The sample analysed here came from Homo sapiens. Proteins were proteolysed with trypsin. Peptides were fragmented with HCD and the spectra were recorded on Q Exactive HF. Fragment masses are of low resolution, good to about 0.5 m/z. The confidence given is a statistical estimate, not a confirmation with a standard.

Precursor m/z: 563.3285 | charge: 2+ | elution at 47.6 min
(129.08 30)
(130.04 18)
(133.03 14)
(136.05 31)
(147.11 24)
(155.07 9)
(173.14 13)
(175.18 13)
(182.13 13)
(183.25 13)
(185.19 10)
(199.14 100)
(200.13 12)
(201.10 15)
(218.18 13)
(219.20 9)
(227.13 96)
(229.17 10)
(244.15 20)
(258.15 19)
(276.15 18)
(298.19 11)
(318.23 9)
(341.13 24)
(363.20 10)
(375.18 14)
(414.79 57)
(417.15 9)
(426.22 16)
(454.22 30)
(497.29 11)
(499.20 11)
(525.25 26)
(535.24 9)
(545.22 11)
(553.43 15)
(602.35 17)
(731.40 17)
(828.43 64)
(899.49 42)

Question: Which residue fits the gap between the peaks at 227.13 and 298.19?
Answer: They sit 71.06 apart, and that matches alanine (A) (residue mass 71.04).

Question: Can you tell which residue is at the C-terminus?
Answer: Lysine (K)

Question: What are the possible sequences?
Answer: LLAPENLVEK 99%

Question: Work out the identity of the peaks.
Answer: 129.08 is y1-18; 147.11 is y1; 199.14 is a2; 227.13 is b2; 258.15 is y2-18; 276.15 is y2; 298.19 is b3; 375.18 is y3; 414.79 is y7^2; 602.35 is y5; 731.40 is y6; 828.43 is y7; 899.49 is y8

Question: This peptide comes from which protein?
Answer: Atlastin-2 (ATL2, Q8NHH9), residues 331 to 340.

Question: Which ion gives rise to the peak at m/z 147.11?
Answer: Peak m/z 147.11 -> y1: the last residue (K), charge 1+.

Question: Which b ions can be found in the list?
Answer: b2 and b3.